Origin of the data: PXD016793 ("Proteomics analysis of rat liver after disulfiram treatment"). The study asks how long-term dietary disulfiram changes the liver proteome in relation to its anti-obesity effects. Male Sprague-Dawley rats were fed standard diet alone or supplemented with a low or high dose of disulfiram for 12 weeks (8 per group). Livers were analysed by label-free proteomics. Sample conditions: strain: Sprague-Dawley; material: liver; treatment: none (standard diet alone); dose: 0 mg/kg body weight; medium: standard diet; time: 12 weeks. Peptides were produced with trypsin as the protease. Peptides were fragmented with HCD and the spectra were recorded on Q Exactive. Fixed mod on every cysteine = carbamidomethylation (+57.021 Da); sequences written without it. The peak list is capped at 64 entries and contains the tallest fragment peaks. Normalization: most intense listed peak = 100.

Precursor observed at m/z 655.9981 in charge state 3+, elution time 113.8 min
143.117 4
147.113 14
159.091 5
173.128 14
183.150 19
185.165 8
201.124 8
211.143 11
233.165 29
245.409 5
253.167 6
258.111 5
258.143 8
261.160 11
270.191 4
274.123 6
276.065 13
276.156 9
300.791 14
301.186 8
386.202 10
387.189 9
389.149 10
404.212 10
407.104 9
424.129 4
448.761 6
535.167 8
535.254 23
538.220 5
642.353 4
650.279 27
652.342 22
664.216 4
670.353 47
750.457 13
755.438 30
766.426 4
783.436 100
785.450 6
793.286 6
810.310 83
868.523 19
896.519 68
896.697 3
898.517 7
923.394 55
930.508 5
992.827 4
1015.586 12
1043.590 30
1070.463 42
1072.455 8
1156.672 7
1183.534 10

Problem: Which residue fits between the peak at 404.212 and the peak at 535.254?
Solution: The step is 131.042; methionine (M) has residue mass 131.040 and matches it.

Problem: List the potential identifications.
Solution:
* IRPESSILFLCDMQEK: confident, 99%

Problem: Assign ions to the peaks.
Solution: 147.113 is y1; 173.128 is internal SI-CO; 201.124 is internal SI; 233.165 is internal LF-CO; 253.167 is b2-NH3; 258.143 is y2-H2O; 261.160 is internal LF; 270.191 is b2; 274.123 is internal LC; 276.065 is internal CD; 276.156 is y2; 386.202 is y3-H2O; 387.189 is y3-NH3; 389.149 is internal LCD; 404.212 is y3; 407.104 is internal CDM; 448.761 is b8^2; 535.167 is internal CDMQ; 535.254 is y4; 642.353 is a6; 650.279 is y5; 652.342 is b6-H2O; 670.353 is b6; 755.438 is a7; 783.436 is b7; 793.286 is y6-NH3; 810.310 is y6; 868.523 is a8; 896.519 is b8; 923.394 is y7; 1015.586 is a9; 1043.590 is b9; 1070.463 is y8; 1156.672 is b10

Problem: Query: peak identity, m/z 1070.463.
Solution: You are looking at y8 at m/z 1070.463, which corresponds to the last 8 residues (FLCDMQEK), charge 1+.